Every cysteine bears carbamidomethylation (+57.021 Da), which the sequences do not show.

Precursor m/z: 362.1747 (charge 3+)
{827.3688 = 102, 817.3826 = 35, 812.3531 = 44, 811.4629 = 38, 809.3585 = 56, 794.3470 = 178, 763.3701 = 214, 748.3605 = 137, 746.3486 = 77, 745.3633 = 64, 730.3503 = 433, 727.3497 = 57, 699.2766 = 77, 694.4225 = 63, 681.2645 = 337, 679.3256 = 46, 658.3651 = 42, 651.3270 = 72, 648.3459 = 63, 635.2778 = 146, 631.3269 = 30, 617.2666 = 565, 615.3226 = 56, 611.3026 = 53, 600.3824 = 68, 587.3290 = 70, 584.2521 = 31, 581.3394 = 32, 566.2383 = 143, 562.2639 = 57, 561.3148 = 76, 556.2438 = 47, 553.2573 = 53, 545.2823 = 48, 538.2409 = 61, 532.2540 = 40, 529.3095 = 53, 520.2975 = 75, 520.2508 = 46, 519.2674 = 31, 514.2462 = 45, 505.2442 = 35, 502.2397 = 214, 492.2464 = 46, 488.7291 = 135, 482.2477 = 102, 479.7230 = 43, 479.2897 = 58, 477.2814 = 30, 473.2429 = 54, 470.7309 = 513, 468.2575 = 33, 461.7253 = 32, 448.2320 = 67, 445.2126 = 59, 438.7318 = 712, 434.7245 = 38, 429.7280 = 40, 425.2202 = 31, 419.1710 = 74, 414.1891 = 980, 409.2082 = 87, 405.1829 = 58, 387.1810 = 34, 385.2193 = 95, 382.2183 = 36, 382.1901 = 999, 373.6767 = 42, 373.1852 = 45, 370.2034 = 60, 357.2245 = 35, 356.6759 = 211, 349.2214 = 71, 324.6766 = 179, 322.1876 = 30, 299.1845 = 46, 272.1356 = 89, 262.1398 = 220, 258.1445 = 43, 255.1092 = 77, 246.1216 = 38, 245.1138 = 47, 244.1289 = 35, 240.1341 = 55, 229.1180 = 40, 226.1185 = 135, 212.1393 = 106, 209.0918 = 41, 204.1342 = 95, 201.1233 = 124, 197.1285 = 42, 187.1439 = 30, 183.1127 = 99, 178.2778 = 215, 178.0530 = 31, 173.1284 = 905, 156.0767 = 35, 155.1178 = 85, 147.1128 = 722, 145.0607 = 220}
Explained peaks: y1 147.11, y2 262.14, y3 409.21, y4 556.24, y5^2 356.68, y6 827.37, y6^2 414.19, y7^2 470.73, y8^2 514.25, b2 145.06, b3 258.14, y2-18 244.13, y2-17 245.11, y4-64 492.25, y5-64 648.35, y5-64^2 324.68, y6-64 763.37, y6-18 809.36, y6-64^2 382.19, y6-18^2 405.18, y7-64^2 438.73, y7-18^2 461.73, y8-64^2 482.25, y8-18^2 505.24, b3-18 240.13, internal IDR 385.22, internal DRM[Oxidation] 419.17, internal IDRM[Oxidation] 532.25, internal DRM[Oxidation]F 566.24
Peptide call: GSIDRM[Oxidation]FDK
Posterior probability: 0.99
Could also be: none close
PTMs: oxidation on M6 | Chemical formula: C45H73N13O16S | Precursor mass error: +0.3 ppm | Matched intensity: 48% | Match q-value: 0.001 | Precursor neutral mass: 1083.502 Da | Stretches of unproven order: none

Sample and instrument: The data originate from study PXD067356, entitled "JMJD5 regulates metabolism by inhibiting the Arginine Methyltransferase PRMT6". The study's record names Homo sapiens and Mus musculus. Proteins were digested with trypsin. The mass spectrometer used was Orbitrap Fusion Lumos, with HCD as the fragmentation method.